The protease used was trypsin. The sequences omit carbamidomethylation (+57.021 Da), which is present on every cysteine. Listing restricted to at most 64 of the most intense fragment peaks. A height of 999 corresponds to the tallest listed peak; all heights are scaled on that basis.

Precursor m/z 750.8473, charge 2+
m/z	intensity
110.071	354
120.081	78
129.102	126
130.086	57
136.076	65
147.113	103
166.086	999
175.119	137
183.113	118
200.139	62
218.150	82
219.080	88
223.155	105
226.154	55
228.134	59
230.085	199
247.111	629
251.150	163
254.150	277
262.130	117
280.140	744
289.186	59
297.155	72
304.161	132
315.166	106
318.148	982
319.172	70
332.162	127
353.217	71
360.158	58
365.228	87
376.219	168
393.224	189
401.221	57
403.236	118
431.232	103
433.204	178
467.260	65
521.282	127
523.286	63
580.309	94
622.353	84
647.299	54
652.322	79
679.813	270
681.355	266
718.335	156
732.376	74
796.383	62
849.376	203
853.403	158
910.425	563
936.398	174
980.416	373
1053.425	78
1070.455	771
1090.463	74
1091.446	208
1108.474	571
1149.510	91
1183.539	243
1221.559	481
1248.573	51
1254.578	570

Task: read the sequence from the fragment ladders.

For the precursor at m/z 750.8473 in charge state 2+, the neutral mass is 1499.680 Da.

y series | from C-terminus | start H2O + H+ (19.018):
y1 175.119: +156.101 = R
y2 304.161: +129.042 = E
y3 433.204: +129.043 = E
y5 647.299: +214.095 = a gap that may be D + V (this step gives no order)
y6 718.335: +71.036 = A
y7 849.376: +131.041 = M
y8 980.416: +131.040 = M
y9 1108.474: +128.058 = Q
y10 1221.559: +113.085 = L/I
Gap between the last y ion and the whole peptide (MH+): 279.13 = an open gap

The b ladder begins at 1.007 (a proton) and is read from the N-terminus:
b ion 280.140: +279.133 = an open gap
b ion 393.224: +113.084 = L/I
b ion 521.282: +128.058 = Q
b ion 652.322: +131.040 = M

These singly charged ions give only part of the sequence: [gap 279.133]LQMMA[gap 214.095]EER. L stands for leucine or isoleucine, which have the same mass.

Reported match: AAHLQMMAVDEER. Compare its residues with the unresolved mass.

AAH accounts for the 279.133 gap (calc. 279.133).
VD accounts for the 214.095 gap (calc. 214.095).
The whole peptide comes to 1499.686 Da, against 1499.680 measured.

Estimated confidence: secure
Peak assignments: 175.119 is y1, 304.161 is y2, 433.204 is y3, 647.299 is y5, 718.335 is y6, 849.376 is y7, 980.416 is y8, 1108.474 is y9, 1221.559 is y10, 679.813 is y11++, 280.140 is b3, 393.224 is b4, 521.282 is b5, 652.322 is b6, 1090.463 is y9-H2O, 1091.446 is y9-NH3, 262.130 is b3-H2O, 318.148 is b6-NH3++, 365.228 is a4, 223.155 is int HL-CO, 251.150 is int HL, 110.071 is imm H